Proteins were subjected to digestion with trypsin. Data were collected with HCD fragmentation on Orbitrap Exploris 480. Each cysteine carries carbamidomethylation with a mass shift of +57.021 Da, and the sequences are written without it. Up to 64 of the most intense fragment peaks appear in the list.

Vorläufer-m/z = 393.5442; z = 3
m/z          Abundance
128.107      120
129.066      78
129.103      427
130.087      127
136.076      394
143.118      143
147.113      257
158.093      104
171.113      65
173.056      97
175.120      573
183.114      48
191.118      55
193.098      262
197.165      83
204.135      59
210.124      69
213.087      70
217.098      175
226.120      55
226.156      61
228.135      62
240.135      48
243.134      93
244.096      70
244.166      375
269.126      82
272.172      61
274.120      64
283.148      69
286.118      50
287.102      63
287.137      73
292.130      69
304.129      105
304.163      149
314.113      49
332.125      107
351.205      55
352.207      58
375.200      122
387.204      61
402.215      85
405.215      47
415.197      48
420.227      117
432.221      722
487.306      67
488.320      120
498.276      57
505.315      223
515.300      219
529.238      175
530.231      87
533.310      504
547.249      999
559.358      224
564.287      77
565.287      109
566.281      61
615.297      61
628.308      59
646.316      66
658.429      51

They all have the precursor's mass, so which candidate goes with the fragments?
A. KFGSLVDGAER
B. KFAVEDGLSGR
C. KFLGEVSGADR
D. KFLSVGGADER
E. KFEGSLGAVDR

Best fit: A
Matching b and y ions: 8 for A, 1 for B, 1 for C, 3 for D and 2 for E.

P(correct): 99%
Peak assignments:
129.07	int(GA)
158.09	y1-NH3
173.06	int(DG)
175.12	y1
274.12	int(FGS-H2O)
287.14	y2-NH3
292.13	int(FGS)
304.16	y2
375.20	y3
402.22	b4-H2O
405.22	int(FGSL)
415.20	y4-NH3
420.23	b4
432.22	y4
505.32	a5
515.30	b5-H2O
529.24	y5-H2O
533.31	b5
547.25	y5
628.31	y6-H2O
646.32	y6